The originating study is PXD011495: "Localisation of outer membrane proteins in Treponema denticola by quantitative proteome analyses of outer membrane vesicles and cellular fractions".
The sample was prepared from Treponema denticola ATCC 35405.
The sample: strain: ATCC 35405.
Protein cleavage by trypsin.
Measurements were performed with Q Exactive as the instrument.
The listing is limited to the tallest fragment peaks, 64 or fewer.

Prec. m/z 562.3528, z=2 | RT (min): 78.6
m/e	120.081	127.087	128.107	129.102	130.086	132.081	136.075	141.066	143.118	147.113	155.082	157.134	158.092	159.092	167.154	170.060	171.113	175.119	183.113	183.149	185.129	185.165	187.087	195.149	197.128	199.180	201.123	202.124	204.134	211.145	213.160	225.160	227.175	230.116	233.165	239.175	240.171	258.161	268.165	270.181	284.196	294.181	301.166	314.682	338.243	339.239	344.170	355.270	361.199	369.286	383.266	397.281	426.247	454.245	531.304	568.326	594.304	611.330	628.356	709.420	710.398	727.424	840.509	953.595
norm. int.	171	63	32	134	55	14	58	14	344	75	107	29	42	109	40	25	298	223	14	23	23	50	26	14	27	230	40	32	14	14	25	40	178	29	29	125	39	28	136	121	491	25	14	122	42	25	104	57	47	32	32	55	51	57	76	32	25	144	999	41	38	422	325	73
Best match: GLLIVPGIWR (prob. 99%)
Modifications: none; Precursor mass error: -0.3 ppm; Explained intensity: 75%; Backbone bonds with an ion: 7 of 9; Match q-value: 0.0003; From protein: Sugar 3,4-ketoisomerase QdtA cupin domain-containing protein (TDE_1424, Q73MT3); Residues: 87-96; Measured neutral mass: 1122.691 Da; Residues the ladder does not order: G1-L2, G7-I8
Annotation: y1 at 175.119 | y2 at 361.199 | y4 at 531.304 | y5 at 628.356 | y5++ at 314.682 | y6 at 727.424 | y7 at 840.509 | y8 at 953.595 | b2 at 171.113 | b3 at 284.196 | b4 at 397.281 | y1-NH3 at 158.092 | y2-NH3 at 344.170 | y5-NH3 at 611.330 | y6-NH3 at 710.398 | a2 at 143.118 | a4 at 369.286 | internal PG-CO at 127.087 | internal PG at 155.082 | internal IV-CO at 185.165 | internal VP at 197.128 | internal LL-CO at 199.180 | internal IV at 213.160 | internal LL at 227.175 | internal PGI at 268.165 | internal PGIW at 454.245 | W immonium at 159.092